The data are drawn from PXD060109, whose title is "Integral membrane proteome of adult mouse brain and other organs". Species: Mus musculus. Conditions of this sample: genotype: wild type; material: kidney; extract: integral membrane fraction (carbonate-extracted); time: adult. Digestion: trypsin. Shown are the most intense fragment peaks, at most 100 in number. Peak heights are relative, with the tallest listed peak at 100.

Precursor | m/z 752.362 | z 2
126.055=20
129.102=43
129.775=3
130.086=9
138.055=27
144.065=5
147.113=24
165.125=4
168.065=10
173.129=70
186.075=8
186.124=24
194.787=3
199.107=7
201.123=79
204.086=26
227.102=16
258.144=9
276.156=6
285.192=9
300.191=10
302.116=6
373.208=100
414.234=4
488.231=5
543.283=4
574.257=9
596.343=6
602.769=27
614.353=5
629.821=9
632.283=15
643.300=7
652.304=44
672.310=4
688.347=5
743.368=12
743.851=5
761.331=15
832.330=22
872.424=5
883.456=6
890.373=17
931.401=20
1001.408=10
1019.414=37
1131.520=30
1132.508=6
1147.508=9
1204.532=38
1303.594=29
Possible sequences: {"TVVGKEEEGSDPEK": "confident, 99%"}
Molecular formula: C62H102N16O27; Calculated mass: 1502.7100 Da; Matched intensity: 78%; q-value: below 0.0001; Protein: Phospholipid-transporting ATPase ABCA3 (Abca3, Q8R420); Organism: Mus musculus; Neutral mass: 1502.709 Da; Residues whose order the peaks leave open: T1-V2, G9-S10
Explained peaks: {"129.102": "y1-H2O", "130.086": "y1-NH3", "147.113": "y1", "173.129": "a2", "186.124": "int. GK", "199.107": "int. PE-CO", "201.123": "b2", "227.102": "int. PE", "258.144": "y2-H2O", "276.156": "y2", "285.192": "int. VGK", "300.191": "b3", "373.208": "y3", "414.234": "int. VGKE", "488.231": "y4", "574.257": "y10++", "596.343": "b6-H2O", "602.769": "y11++", "614.353": "b6", "632.283": "y6", "643.300": "y12-H2O++", "652.304": "y12++", "743.851": "p-NH3++", "761.331": "y7", "890.373": "y8", "1001.408": "y9-H2O", "1019.414": "y9", "1131.520": "b11", "1147.508": "y10", "1204.532": "y11", "1303.594": "y12"}